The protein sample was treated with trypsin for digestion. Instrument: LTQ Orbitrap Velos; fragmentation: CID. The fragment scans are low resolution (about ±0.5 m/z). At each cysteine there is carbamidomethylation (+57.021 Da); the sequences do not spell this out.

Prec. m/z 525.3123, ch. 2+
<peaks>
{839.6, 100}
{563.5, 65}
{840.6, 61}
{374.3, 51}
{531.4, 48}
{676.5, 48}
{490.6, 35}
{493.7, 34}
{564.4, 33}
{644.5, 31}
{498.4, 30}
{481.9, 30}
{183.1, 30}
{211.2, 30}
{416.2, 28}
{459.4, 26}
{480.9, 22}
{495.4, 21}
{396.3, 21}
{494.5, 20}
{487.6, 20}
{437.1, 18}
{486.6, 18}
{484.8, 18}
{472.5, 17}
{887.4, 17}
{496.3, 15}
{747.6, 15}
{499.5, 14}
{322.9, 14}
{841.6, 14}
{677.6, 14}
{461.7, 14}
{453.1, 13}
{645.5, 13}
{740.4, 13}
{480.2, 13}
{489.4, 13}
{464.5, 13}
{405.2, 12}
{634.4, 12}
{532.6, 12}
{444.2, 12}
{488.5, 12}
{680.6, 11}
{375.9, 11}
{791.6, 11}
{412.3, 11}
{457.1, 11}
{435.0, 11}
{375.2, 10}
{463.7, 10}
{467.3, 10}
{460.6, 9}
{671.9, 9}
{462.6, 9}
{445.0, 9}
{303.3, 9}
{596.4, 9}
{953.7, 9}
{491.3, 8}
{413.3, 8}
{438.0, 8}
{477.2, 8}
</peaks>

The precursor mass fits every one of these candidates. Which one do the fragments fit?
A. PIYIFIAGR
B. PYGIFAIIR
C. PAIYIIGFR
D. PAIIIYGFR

A fits best. In terms of matched b and y ions, the counts are 11 for A, 2 for B, 3 for C and 1 for D.

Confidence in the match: 99%
Interpreted peaks:
211.2 → b2
303.3 → y3
374.3 → b3
375.2 → b3 isotope
416.2 → y4
563.5 → y5
634.4 → b5
676.5 → y6
677.6 → y6 isotope
747.6 → b6
839.6 → y7
840.6 → y7 isotope